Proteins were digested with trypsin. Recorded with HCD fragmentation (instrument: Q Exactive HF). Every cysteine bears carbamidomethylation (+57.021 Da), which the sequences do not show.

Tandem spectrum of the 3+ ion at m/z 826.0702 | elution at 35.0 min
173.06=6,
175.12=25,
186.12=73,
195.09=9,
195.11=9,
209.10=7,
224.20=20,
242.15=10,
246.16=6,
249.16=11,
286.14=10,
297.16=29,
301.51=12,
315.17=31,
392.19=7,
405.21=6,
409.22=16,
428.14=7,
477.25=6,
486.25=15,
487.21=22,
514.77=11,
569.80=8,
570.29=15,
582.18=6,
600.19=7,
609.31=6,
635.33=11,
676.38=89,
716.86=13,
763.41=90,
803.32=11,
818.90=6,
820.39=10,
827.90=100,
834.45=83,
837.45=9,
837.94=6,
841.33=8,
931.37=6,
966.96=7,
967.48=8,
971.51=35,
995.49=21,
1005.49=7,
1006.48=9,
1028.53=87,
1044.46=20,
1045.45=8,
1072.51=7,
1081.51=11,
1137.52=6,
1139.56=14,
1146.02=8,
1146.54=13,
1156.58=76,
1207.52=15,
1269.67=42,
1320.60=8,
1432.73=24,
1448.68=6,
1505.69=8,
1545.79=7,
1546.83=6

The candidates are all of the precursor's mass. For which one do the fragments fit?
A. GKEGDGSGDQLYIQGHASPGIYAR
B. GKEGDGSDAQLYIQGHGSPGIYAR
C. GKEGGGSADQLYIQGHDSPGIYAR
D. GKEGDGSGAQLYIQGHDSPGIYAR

A
Matches (b and y ions) = 30 for A, 11 for B, 10 for C and 12 for D.

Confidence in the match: confident
Ion assignments:
173.06,internal-GD
175.12,y1
186.12,b2
195.09,internal-GH
209.10,internal-HA
242.15,internal-QL
246.16,y2
297.16,b3-18
315.17,b3
392.19,y3-17
405.21,internal-QLY
409.22,y3
477.25,y9-18^2+
486.25,y9^2+
487.21,b5
514.77,y10^2+
569.80,y11-18^2+
570.29,y11-17^2+
635.33,y12^2+
676.38,y6
716.86,y13^2+
763.41,y7
803.32,b9
820.39,p-17^3+
834.45,y8
837.45,y15^2+
931.37,b10
971.51,y9
995.49,y19^2+
1028.53,y10
1044.46,b11
1072.51,y21-18^2+
1081.51,y21^2+
1137.52,y22-17^2+
1139.56,y11-17
1146.02,y22^2+
1156.58,y11
1207.52,b12
1269.67,y12
1320.60,b13
1432.73,y13
1448.68,b14
1505.69,b15
1545.79,y14